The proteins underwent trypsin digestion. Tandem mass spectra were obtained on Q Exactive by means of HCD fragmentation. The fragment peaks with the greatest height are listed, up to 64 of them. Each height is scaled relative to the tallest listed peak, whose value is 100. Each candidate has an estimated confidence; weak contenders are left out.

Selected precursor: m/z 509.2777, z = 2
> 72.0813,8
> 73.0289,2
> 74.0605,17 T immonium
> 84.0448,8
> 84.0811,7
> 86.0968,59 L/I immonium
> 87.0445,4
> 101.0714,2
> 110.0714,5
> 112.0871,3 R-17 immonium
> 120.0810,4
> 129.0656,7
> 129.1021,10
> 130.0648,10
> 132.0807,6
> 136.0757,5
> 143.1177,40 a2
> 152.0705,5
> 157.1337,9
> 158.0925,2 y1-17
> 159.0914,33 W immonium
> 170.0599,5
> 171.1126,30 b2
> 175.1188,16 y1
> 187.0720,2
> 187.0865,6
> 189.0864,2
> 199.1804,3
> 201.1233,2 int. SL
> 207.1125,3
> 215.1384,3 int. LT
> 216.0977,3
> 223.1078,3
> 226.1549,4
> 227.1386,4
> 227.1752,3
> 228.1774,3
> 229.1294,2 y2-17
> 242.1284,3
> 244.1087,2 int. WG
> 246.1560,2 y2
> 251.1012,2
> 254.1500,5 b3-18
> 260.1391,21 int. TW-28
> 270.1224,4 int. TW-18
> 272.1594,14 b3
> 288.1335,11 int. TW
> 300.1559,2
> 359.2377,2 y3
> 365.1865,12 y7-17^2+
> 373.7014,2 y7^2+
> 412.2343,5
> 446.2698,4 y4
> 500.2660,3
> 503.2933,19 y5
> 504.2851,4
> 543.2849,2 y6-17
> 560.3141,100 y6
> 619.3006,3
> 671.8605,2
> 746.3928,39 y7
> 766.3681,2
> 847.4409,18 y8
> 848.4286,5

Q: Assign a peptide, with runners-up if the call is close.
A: GLTWGGSLAR (0.99)